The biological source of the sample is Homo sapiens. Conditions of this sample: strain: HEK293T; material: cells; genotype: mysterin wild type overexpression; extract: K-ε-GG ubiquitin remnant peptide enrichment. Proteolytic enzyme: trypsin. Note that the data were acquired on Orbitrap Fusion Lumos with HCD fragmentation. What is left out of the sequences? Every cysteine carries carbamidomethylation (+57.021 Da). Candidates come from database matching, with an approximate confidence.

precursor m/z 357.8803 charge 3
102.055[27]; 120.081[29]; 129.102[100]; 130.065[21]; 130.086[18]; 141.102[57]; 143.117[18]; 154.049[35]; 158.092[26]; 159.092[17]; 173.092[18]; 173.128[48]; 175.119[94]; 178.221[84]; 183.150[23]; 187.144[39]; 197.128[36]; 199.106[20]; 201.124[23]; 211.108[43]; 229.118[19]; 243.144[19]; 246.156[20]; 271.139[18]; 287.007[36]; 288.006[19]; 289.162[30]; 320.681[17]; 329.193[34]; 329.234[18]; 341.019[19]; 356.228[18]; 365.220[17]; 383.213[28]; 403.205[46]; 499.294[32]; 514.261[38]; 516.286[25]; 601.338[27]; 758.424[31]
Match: no reliable match
Observed mass: 1070.619 Da